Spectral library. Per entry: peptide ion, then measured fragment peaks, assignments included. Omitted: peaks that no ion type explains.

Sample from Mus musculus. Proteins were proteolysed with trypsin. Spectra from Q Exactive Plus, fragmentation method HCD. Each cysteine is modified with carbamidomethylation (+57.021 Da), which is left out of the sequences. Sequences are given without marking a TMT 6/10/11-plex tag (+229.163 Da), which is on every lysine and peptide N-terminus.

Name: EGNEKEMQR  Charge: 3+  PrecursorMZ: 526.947
102.055 [15%] = immonium E
104.053 [8%] = immonium M
112.087 [11%] = immonium R-NH3
158.092 [20%] = y1-NH3+
175.119 [100%] = y1+
230.170 [93%] = whole tag
286.150 [10%] = y2-NH3+
331.216 [13%] = a1+
359.211 [18%] = b1+
416.233 [8%] = b2+
434.217 [25%] = y3+
460.761 [10%] = y5++
508.792 [37%] = b5++
521.275 [14%] = prec-NH3+++
530.277 [17%] = b3+
573.312 [61%] = b6++
610.814 [23%] = y8++
631.320 [8%] = a4+
638.833 [23%] = b7++
659.321 [15%] = b4+
Estimated confidence: 0.99

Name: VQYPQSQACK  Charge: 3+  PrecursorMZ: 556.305
101.071 [6%] = immonium Q
133.043 [5%] = immonium C(cam)
136.075 [44%] = immonium Y
216.097 [14%] = internal QS
226.118 [32%] = internal PQ
230.169 [42%] = whole tag
268.656 [7%] = y2++
295.139 [9%] = internal PQS-H2O
301.242 [10%] = a1+
313.149 [6%] = internal PQS
329.237 [28%] = b1+
376.274 [40%] = y1+
429.301 [6%] = a2+
457.295 [100%] = b2+
536.305 [52%] = y2+
592.363 [28%] = a3+
607.340 [45%] = y3+
620.358 [97%] = b3+
718.373 [11%] = y4-NH3+
735.396 [7%] = y4+
817.471 [5%] = a5+
822.431 [15%] = y5+
845.467 [12%] = b5+
Estimated confidence: 0.99

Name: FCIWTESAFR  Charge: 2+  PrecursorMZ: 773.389
112.087 [6%] = immonium R-NH3
120.081 [37%] = immonium F
158.092 [20%] = y1-NH3+
159.092 [21%] = immonium W
175.119 [63%] = y1+
230.170 [100%] = whole tag
231.097 [5%] = internal TE
246.127 [9%] = internal CI-CO
274.121 [6%] = internal CI
305.160 [20%] = y2-NH3+
349.243 [17%] = a1+
377.238 [23%] = b1+
480.256 [27%] = y4+
509.274 [10%] = a2+
537.269 [34%] = b2+
622.358 [14%] = a3+
650.353 [26%] = b3+
710.342 [6%] = y6+
836.432 [16%] = b4+
896.424 [13%] = y7+
937.479 [10%] = b5+
1009.511 [6%] = y8+
1066.522 [8%] = b6+
1153.555 [7%] = b7+
1169.540 [13%] = y9+
Estimated confidence: 0.99

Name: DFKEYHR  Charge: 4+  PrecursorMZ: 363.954
102.055 [11%] = immonium E
110.071 [34%] = immonium H
120.081 [75%] = immonium F
136.075 [38%] = immonium Y
156.592 [8%] = y2++
158.092 [7%] = y1-NH3+
175.118 [40%] = y1+
230.169 [100%] = whole tag
301.128 [5%] = internal YH
312.177 [26%] = y2+
345.196 [71%] = b1+
425.264 [25%] = b3++
464.269 [5%] = a2+
475.240 [11%] = y3+
489.785 [13%] = b4++
492.263 [6%] = b2+
586.271 [6%] = y4-H2O+
604.282 [5%] = y4+
Estimated confidence: 0.99

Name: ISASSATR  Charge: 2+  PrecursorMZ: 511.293
112.087 [8%] = immonium R-NH3
158.092 [28%] = y1-NH3+
173.091 [9%] = internal AT
175.118 [93%] = y1+
230.169 [100%] = whole tag
259.139 [25%] = y2-NH3+
315.258 [29%] = a1+
330.175 [7%] = y3-NH3+
343.252 [25%] = b1+
430.284 [15%] = b2+
501.320 [10%] = b3+
502.288 [10%] = prec-H2O++
588.352 [20%] = b4+
592.302 [8%] = y6+
657.372 [19%] = b5-H2O+
675.383 [34%] = b5+
679.333 [39%] = y7+
718.424 [7%] = a6+
746.420 [24%] = b6+
847.465 [7%] = b7+
Estimated confidence: 0.99

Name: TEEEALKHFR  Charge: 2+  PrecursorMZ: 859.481
110.071 [7%] = immonium H
175.119 [38%] = y1+
230.170 [100%] = whole tag
322.186 [8%] = y2+
331.217 [14%] = b1+
432.265 [8%] = a2+
459.245 [13%] = y3+
460.259 [12%] = b2+
589.302 [12%] = b3+
630.362 [9%] = b7++
698.893 [8%] = b8++
718.344 [13%] = b4+
789.378 [12%] = b5+
850.477 [13%] = prec-H2O++
850.972 [45%] = prec-NH3++
902.459 [7%] = b6+
1000.622 [10%] = y6+
1129.668 [9%] = y7+
1258.706 [12%] = y8+
1387.744 [10%] = y9+
Estimated confidence: 0.99